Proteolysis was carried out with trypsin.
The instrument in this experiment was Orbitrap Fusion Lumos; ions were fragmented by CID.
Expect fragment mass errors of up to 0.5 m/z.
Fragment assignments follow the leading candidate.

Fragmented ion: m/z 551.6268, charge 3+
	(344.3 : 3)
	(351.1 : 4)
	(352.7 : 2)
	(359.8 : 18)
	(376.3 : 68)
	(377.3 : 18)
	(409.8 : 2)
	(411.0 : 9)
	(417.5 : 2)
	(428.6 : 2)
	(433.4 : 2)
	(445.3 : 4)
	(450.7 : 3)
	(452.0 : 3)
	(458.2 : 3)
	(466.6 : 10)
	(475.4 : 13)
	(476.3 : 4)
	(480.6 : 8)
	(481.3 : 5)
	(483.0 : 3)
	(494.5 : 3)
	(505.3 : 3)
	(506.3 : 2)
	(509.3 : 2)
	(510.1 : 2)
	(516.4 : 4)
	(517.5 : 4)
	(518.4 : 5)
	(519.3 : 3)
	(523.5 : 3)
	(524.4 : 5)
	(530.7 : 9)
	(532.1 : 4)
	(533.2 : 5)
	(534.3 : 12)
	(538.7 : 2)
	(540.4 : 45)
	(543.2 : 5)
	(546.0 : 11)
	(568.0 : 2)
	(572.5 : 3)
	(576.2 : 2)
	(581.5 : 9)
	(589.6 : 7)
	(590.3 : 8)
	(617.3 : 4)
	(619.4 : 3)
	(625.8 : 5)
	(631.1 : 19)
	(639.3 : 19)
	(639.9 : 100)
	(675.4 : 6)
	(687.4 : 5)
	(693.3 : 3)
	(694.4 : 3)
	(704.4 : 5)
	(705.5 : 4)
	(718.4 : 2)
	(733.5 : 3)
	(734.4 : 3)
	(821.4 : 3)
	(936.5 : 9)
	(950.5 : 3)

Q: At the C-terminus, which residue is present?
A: Lysine, written K.

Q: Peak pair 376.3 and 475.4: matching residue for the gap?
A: Observed 99.1, residue mass 99.1, matched to valine (V).

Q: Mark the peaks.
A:
mz,ion
376.3,y1
475.4,y2
704.4,y4
505.3,b2
619.4,b3
733.5,b4
411.0,b5²⁺
466.6,b6-H2O²⁺
639.3,b9²⁺ or y9²⁺
546.0,prec-H2O³⁺
476.3,y2 isotope

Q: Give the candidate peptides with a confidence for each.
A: [TMT6plex]-FQNNSEDNVK[TMT6plex]
Certainty: confident
Next best: -

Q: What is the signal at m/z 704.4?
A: mz=704.4; ion=y4; description=the last 4 residues (DNVK), charge 1+

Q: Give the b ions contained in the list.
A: b2, b3, b4 and b5.

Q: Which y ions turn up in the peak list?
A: y1, y2 and y4.

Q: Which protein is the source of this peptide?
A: GRIP and coiled-coil domain-containing protein 2 (GCC2, Q8IWJ2), residues 172 to 181.